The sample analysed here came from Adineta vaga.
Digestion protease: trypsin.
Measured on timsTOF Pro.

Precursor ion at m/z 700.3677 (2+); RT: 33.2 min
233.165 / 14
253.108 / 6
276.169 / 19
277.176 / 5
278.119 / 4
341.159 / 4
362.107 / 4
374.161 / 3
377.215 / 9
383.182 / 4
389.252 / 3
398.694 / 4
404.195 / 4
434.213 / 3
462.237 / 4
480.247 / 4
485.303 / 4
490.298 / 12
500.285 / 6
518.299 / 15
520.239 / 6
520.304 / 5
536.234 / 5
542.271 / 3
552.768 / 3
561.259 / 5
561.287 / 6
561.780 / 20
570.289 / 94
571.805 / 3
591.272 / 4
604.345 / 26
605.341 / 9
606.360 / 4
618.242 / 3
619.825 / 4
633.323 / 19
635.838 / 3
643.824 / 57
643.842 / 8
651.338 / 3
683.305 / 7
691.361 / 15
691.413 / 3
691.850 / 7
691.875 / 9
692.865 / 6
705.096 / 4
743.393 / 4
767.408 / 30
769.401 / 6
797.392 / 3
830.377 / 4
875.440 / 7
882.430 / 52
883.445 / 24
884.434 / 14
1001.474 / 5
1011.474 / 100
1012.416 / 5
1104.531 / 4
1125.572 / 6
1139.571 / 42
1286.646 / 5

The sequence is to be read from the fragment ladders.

Precursor m/z 700.3677, charge 2+, neutral mass 1398.721 Da.

y series, reading in from the C-terminus, initial value water plus a proton (19.018):
y2 276.169: +257.151 = a mass that would fit E + K, or R + T
y3 377.215: +101.046 = T
y4 490.298: +113.083 = L/I
y5 604.345: +114.047 = N
y6 767.408: +163.063 = Y
y7 882.430: +115.022 = D
y8 1011.474: +129.044 = E
y9 1139.571: +128.097 = K
y10 1286.646: +147.075 = F
Subtracting the last y ion from MH+: 113.08 = L/I

The b ladder begins at 1.007 (a proton) and is read from the N-terminus:
b? 389.252: +388.245 = an unassigned stretch
b? 518.299: +129.047 = E
b? 633.323: +115.024 = D

What the steps support is LFKEDYNLT<gap 257.151>; they leave the rest open. L is written for L/I.

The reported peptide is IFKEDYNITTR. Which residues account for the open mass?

Gap 257.151 -> TR (257.149)
Whole peptide: calculated 1398.714 Da, measured 1398.721.

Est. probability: 99%
Marked peaks:
233.165	a2+
276.169	y2+
377.215	y3+
389.252	b3+
398.694	b6++
490.298	y4+
500.285	b4-H2O+
518.299	b4+
520.239	FKED internal
536.234	KEDY internal
561.287	y9-H2O++
561.780	y9-NH3++
570.289	y9++
604.345	y5+
633.323	b5+
643.824	y10++
691.361	prec-H2O++
691.850	prec-NH3++
767.408	y6+
882.430	y7+
1011.474	y8+
1139.571	y9+
1286.646	y10+